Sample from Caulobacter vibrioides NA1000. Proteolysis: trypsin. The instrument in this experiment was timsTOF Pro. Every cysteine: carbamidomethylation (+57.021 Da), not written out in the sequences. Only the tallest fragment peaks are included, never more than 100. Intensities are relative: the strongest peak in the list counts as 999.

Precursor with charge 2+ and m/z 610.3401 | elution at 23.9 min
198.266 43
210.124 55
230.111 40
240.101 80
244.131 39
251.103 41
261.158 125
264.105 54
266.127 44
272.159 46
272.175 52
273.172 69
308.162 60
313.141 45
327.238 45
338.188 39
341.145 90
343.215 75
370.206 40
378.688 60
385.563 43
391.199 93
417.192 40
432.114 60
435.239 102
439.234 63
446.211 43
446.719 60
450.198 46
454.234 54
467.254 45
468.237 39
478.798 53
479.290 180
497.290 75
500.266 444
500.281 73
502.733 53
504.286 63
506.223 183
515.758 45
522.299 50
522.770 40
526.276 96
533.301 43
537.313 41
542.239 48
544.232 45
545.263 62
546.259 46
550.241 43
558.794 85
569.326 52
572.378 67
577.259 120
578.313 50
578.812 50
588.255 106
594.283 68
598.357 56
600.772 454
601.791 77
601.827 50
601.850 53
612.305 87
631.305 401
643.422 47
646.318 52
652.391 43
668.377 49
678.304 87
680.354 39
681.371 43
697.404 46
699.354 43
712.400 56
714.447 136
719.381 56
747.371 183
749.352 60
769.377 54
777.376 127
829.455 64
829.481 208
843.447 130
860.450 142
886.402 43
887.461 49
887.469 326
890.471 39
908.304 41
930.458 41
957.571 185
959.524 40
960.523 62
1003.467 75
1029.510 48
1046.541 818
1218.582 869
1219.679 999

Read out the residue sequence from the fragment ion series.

The neutral mass calculated from the precursor m/z 610.3401 and charge 2+ is 1218.666 Da.

Here is the y series, read from the C-terminus and starting from water plus a proton (19.018):
y2 261.158: +242.140 = tentatively E + L/I, or K + N, order unknown
y? 572.378: +311.220 = a gap that this step does not resolve
y? 643.422: +71.044 = A
y? 714.447: +71.025 = A
y? 829.481: +115.034 = maybe D
y? 957.571: +128.090 = K
From the final y ion to the full peptide (MH+): 262.10 = tentatively D + F, order unknown

From the N-terminus, the b series, with one proton (1.007) as its origin:
b? 391.199: +390.192 = a gap that this step does not resolve
b? 506.223: +115.024 = maybe D
b? 577.259: +71.036 = A
b? 747.371: +170.112 = tentatively A + V, or G + L/I, order unknown
b? 860.450: +113.079 = L/I
b? 959.524: +99.074 = V
Step from the last b ion to MH+ less water: 242.14 = tentatively E + L/I, or K + N, order unknown

From b 747.371, y 572.378 and the neutral mass: 99.07 = V

That gives [262.10]K[115.024]AAVLV[242.140]; these steps do not settle the rest. Each L may be isoleucine.

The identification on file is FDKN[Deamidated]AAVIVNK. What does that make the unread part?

262.10 Da is FD, whose residues add up to 262.095.
115.024 Da is N[Deamidated], whose residues add up to 115.027.
242.140 Da is NK, whose residues add up to 242.138.
Peptide mass: 1218.661 Da (calculated).

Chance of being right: 0.99
Labelled peaks: y8 (829.48), y9 (957.57), b4 (506.22), b7 (747.37), y9^2 (479.29), b8 (860.45), y7 (714.45), y2 (261.16), b5 (577.26), b3 (391.20), y5 (572.38), prec-NH3^2 (601.83), y6 (643.42), b9 (959.52), y2-NH3 (244.13)